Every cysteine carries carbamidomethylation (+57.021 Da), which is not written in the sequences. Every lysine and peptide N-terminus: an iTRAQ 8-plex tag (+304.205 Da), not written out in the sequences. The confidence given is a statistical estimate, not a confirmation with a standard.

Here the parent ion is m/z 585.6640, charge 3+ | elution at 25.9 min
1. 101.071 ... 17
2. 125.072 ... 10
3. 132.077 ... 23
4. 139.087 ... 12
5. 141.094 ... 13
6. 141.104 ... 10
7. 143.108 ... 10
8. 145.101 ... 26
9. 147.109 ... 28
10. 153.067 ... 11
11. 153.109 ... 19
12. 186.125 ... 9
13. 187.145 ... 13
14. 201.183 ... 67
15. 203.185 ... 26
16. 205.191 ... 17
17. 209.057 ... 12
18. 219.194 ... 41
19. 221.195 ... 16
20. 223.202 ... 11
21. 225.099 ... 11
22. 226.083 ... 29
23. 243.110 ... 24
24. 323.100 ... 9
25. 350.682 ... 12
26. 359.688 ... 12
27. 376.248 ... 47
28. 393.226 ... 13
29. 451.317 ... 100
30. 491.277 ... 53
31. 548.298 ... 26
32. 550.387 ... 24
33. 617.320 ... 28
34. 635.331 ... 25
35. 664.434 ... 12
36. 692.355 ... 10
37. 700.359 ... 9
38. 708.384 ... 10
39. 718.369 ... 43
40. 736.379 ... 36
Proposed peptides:
#1 ADGSTINQNVK (confidence 99%)
Modifications: only the fixed ones
Formula: C60[13C]14H127N21[15N]2O25
Theoretical neutral mass: 1753.9784 Da
Error: -4.7 ppm
Share of listed intensity explained: 48%
Cleavages seen: 8 of 10
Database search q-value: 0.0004
Peaks accounted for:
- imm. Q, 101.07
- int. NQ, 243.11
- b1, 376.25
- y1, 451.32
- b2, 491.28
- b3, 548.30
- y2, 550.39
- b4-18, 617.32
- b4, 635.33
- y3, 664.43
- a5, 708.38
- b5-18, 718.37
- b5, 736.38

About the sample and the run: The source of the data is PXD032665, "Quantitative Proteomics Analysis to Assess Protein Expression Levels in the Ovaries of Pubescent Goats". The sample was sourced from Capra hircus. The digestion used trypsin. Acquired on Q Exactive HF.